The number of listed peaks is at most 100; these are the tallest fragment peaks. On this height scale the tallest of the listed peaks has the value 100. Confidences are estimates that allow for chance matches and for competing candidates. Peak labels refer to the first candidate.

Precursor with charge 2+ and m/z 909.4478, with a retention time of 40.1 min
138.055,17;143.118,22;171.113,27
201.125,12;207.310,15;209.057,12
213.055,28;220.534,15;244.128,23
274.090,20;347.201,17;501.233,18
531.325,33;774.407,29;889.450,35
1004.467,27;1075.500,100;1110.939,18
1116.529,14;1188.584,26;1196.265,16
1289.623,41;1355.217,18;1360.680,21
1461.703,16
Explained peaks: 347.20 y3 +TAR; 531.33 y5 +AI; 774.41 y7 +QD; 889.45 y8 +D; 1004.47 y9 +D; 1075.50 y10 +A; 1188.58 y11 +I; 1289.62 y12 +T; 1360.68 y13 +A; 1461.70 y14 +T; 171.11 b2 +AV; 143.12 a2
Best hit: AVGETATIADDQDAITAR, 99%
PTMs: none
Formula: C74H124N22O31
Calculated monoisotopic mass: 1816.8803 Da
Precursor mass error: +0.4 ppm
Intensity explained: 63%
Bonds covered: 11 of 17
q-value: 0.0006
From protein: 33-36 kDa outer membrane protein (L292_2584, S7WTB8)
Species: Acinetobacter junii
Neutral mass: 1816.881 Da

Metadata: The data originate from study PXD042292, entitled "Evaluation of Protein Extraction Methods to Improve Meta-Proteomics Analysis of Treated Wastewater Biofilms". The study compares protein extraction methods for metaproteomics of reclaimed water biofilms. Six methods (B-PER, RIPA, PreOmics, SDS, AllPrep, Urea) were tested on a mixed culture of four bacteria, and the best four were then applied to non-chlorinated and chlorinated treated wastewater effluent biofilms. Proteolytic enzyme: trypsin. The instrument used was Q Exactive HF.